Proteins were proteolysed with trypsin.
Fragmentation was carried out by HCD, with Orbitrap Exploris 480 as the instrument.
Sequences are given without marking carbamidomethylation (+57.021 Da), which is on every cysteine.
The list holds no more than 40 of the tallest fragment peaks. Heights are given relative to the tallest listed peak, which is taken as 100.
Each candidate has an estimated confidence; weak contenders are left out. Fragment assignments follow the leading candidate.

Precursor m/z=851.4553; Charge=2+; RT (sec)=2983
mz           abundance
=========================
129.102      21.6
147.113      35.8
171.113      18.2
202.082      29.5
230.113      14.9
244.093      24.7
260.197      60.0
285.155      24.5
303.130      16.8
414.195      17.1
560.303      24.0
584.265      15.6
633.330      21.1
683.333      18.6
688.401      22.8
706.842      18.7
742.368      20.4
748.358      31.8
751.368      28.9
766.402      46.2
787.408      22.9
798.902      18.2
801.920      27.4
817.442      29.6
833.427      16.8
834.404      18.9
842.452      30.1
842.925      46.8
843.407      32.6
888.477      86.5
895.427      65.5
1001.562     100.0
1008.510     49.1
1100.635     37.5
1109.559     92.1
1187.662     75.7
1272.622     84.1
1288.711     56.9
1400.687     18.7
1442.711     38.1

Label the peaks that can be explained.
129.102 [y1-H2O] | 147.113 [y1] | 171.113 [b2] | 244.093 [internal NE] | 260.197 [y2] | 285.155 [b3] | 414.195 [b4] | 560.303 [y5] | 584.265 [b6-H2O] | 683.333 [b7-H2O] | 688.401 [y6] | 766.402 [y14^2+] | 801.920 [y15^2+] | 817.442 [y7] | 842.452 [precursor-H2O^2+] | 888.477 [y8] | 1001.562 [y9] | 1100.635 [y10] | 1187.662 [y11] | 1288.711 [y12] | 1442.711 [b14]

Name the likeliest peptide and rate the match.
VANETSVIAEKANDIK
Est. probability: 0.99
Another precursor seems to contribute: SNTQYTLFDESKNR (2+), giving 202.082 [b2] | 303.130 [b3] | 633.330 [y5] | 748.358 [y6] | 895.427 [y7] | 1008.510 [y8] | 1109.559 [y9] | 1272.622 [y10] | 1400.687 [y11]